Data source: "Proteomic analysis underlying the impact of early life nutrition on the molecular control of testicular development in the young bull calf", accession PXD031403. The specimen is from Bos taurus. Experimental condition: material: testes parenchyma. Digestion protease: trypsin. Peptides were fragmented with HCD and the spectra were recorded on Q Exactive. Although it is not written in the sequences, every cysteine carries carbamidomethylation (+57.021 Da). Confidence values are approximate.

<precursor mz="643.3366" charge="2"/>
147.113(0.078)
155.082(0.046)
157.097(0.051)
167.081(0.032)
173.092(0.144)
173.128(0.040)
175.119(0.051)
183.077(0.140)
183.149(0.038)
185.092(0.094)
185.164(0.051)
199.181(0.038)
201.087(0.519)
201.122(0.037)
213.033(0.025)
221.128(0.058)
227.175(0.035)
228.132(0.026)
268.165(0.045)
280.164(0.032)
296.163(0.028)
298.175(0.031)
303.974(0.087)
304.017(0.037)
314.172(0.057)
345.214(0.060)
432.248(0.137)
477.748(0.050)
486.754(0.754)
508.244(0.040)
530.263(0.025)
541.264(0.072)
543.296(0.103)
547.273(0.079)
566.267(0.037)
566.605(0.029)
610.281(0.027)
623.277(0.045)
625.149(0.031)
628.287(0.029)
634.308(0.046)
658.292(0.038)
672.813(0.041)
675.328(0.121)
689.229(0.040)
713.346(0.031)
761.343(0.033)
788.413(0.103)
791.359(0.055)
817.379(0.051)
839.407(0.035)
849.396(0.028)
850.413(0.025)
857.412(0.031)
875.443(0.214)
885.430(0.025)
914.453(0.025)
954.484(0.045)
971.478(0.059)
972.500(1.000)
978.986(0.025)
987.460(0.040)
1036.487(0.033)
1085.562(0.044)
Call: EALPSIQDSPTK
Probability correct: 0.99
Error: +1.9 ppm | Intensity explained: 73% | Cleavages seen: 9 of 11 | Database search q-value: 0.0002 | Organism: Bos taurus | Residues whose order the peaks leave open: E1-A2, P10-T11
Fragment matches:
147.113(0.078) (y1+)
155.082(0.046) (unknown)
157.097(0.051) (int(PS-CO))
167.081(0.032) (int(PS-H2O))
173.092(0.144) (a2+)
173.128(0.040) (int(SI-CO))
175.119(0.051) (unknown)
183.077(0.140) (b2-H2O+)
183.149(0.038) (unknown)
185.092(0.094) (int(PS))
185.164(0.051) (unknown)
199.181(0.038) (unknown)
201.087(0.519) (b2+)
201.122(0.037) (int(SI))
213.033(0.025) (unknown)
221.128(0.058) (unknown)
227.175(0.035) (unknown)
228.132(0.026) (unknown)
268.165(0.045) (unknown)
280.164(0.032) (int(LPS-H2O))
296.163(0.028) (b3-H2O+)
298.175(0.031) (int(LPS))
303.974(0.087) (unknown)
304.017(0.037) (unknown)
314.172(0.057) (b3+)
345.214(0.060) (y3+)
432.248(0.137) (y4+)
477.748(0.050) (y9-H2O++)
486.754(0.754) (y9++)
508.244(0.040) (unknown)
530.263(0.025) (unknown)
541.264(0.072) (int(PSIQD))
543.296(0.103) (y10++)
547.273(0.079) (y5+)
566.267(0.037) (unknown)
566.605(0.029) (unknown)
610.281(0.027) (unknown)
623.277(0.045) (unknown)
625.149(0.031) (unknown)
628.287(0.029) (unknown)
634.308(0.046) (unknown)
658.292(0.038) (unknown)
672.813(0.041) (unknown)
675.328(0.121) (y6+)
689.229(0.040) (unknown)
713.346(0.031) (unknown)
761.343(0.033) (unknown)
788.413(0.103) (y7+)
791.359(0.055) (unknown)
817.379(0.051) (unknown)
839.407(0.035) (unknown)
849.396(0.028) (unknown)
850.413(0.025) (unknown)
857.412(0.031) (unknown)
875.443(0.214) (y8+)
885.430(0.025) (unknown)
914.453(0.025) (unknown)
954.484(0.045) (y9-H2O+)
971.478(0.059) (unknown)
972.500(1.000) (y9+)
978.986(0.025) (unknown)
987.460(0.040) (unknown)
1036.487(0.033) (unknown)
1085.562(0.044) (unknown)